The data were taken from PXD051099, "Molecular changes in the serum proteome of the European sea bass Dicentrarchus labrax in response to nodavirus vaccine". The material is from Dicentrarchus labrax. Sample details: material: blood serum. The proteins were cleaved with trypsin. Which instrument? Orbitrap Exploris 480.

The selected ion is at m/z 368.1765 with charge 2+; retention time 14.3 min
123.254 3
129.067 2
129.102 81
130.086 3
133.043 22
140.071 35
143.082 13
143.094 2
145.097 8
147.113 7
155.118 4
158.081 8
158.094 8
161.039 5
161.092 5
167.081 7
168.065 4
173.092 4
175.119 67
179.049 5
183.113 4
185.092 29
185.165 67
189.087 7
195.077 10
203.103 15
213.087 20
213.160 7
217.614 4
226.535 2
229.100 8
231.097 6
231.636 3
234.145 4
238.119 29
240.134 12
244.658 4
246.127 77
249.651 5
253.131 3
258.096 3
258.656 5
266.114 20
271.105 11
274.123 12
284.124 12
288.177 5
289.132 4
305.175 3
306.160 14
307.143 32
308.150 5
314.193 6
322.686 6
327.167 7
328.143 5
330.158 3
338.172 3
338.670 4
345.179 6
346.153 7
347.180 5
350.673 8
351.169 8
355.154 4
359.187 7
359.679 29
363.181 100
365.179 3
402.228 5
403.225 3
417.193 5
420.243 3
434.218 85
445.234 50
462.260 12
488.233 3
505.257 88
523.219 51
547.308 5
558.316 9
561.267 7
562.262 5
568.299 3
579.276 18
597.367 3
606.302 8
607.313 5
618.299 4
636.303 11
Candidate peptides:
* ETAAGMR, 99%
PTMs: none
Precursor mass error: +0.4 ppm
Matched intensity: 34%
Bonds covered: 6 of 6
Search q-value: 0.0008
Observed mass: 734.338 Da
Order taken from the database: none
Peak labels: 158.09 (y_1-17), 175.12 (y_1), 203.10 (a_2), 213.09 (b_2-18), 217.61 (y_4(2+)), 231.10 (b_2), 253.13 (y_5(2+)), 284.12 (b_3-18), 289.13 (y_2-17), 306.16 (y_2), 346.15 (y_3-17), 363.18 (y_3), 417.19 (y_4-17), 434.22 (y_4), 488.23 (y_5-17), 505.26 (y_5), 606.30 (y_6)